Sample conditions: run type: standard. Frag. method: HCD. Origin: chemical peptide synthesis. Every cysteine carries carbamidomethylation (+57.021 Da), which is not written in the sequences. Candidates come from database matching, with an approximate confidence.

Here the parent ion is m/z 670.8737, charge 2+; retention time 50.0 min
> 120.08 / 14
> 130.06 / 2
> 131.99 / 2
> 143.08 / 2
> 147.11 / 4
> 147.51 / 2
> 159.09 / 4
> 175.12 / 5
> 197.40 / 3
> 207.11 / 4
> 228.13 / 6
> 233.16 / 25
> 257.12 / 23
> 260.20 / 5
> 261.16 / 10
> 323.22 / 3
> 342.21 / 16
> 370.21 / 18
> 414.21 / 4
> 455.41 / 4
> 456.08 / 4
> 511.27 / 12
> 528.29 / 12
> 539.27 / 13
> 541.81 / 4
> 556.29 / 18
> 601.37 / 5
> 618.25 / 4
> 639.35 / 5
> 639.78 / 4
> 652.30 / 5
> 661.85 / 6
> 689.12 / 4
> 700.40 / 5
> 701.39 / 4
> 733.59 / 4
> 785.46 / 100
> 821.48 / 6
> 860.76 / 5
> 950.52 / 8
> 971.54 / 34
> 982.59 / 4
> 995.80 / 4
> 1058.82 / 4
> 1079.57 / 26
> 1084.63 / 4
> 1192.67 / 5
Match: AANLWPSPLMIK (almost certain)
Molecular formula: C63H101N15O15S
Mass error: +0.5 ppm
Matched intensity: 61%
Bond coverage: 7 of 11
Precursor neutral mass: 1339.733 Da
Order not fixed by the main ion series: P6-S7, P8-M10
Interpreted peaks:
143.08  b2
147.11  y1
159.09  W immonium
228.13  internal NL
257.12  b3
260.20  y2
342.21  a4
370.21  b4
414.21  internal NLW
511.27  internal NLWP
528.29  a5
539.27  b5-17
556.29  b5
601.37  y5
639.35  internal PSPLMI
785.46  y7
971.54  y8
1084.63  y9